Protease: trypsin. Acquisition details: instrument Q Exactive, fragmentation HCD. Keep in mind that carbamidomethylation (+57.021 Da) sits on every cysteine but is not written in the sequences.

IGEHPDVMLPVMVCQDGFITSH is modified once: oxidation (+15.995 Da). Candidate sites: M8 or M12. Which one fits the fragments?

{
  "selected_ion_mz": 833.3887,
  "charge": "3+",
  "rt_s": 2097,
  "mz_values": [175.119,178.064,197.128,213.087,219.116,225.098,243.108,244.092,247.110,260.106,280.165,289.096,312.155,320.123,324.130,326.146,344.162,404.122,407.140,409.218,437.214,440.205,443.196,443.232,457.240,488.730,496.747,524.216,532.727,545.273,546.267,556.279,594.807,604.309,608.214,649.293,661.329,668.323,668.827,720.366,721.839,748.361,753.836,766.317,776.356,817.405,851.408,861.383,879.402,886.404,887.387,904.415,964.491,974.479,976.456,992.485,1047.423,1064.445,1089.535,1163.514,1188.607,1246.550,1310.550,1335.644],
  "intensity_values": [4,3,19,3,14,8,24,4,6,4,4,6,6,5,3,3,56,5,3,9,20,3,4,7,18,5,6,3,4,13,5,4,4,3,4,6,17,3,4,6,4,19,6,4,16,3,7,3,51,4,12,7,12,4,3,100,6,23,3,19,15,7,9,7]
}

Ion evidence (b8 at 879.402, b9 at 992.485 and b11 at 1188.607) fits M12, not M8. Result: site M12, IGEHPDVMLPVM(+15.99)VCQDGFITSH.

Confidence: 99%
Assigned peaks: PV internal = 197.13, PD internal = 213.09, VM(+15.99)-CO internal = 219.12, y2-H2O = 225.10, y2 = 243.11, QD internal = 244.09, VM(+15.99) internal = 247.11, VC internal = 260.11, CQ internal = 289.10, PDV internal = 312.16, DGF internal = 320.12, GEH internal = 324.13, y3-H2O = 326.15, PVM(+15.99) internal = 344.16, CQD internal = 404.12, M(+15.99)VC internal = 407.14, a4 = 409.22, b4 = 437.21, b8^2 = 440.21, PDVM internal = 443.20, PVM(+15.99)V internal = 443.23, y4 = 457.24, b9^2 = 496.75, y9-NH3^2 = 524.22, y9^2 = 532.73, b10^2 = 545.27, PDVML internal = 556.28, b11^2 = 594.81, y5 = 604.31, b6 = 649.29, y6 = 661.33, b12^2 = 668.32, b12^2 M+1 = 668.83, a7 = 720.37, y13-CH4SO^2 = 721.84, b7 = 748.36, y13^2 = 753.84, y7 = 776.36, a8 = 851.41, b8-H2O = 861.38, b8 = 879.40, y8-H2O = 886.40, y8-NH3 = 887.39, y8 = 904.42, a9 = 964.49, b9-H2O = 974.48, b9 = 992.49, y9-NH3 = 1047.42, y9 = 1064.45, b10 = 1089.54, y10 = 1163.51, b11 = 1188.61, y11-CH4SO = 1246.55, y11 = 1310.55, b12 = 1335.64